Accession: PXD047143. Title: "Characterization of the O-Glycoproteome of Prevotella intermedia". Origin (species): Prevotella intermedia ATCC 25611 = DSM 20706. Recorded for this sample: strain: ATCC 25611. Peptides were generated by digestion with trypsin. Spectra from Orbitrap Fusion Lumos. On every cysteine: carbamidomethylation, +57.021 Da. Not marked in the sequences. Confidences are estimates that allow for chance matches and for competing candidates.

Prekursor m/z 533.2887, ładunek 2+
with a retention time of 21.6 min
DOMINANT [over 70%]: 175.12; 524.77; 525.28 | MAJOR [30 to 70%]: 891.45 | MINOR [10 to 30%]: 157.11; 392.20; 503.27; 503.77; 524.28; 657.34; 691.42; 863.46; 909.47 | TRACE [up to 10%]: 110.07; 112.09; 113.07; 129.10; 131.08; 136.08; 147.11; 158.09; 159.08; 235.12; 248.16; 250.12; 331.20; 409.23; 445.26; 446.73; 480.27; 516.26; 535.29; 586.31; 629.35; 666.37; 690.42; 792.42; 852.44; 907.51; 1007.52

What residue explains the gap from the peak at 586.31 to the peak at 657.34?
Difference 71.03, in line with alanine (A) (residue mass 71.04).

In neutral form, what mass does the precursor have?
It comes to 1064.563 Da, via (m/z − 1.00728) × 2.

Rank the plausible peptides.
RGWSVAPHR
Match confidence: 0.99

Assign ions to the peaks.
110.07,Imm-H
112.09,Imm-R-NH3
157.11,y1-H2O
158.09,y1-NH3
175.12,y1
235.12,b4-H2O 2+
392.20,y3-NH3
409.23,y3
480.27,y4
524.28,prec-H2O 2+
524.77,prec-NH3 2+
525.28,prec-NH3 2+ isotope
586.31,b5
629.35,a6
657.34,b6
666.37,y6
852.44,y7
863.46,a8
891.45,b8
909.47,y8

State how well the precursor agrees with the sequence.
The mass error is 0.0 ppm, as the calculated m/z is 533.2887.

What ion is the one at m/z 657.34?
The ion b6 accounts for m/z 657.34: the first 6 residues (RGWSVA), charge 1+.

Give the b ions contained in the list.
b5, b6 and b8.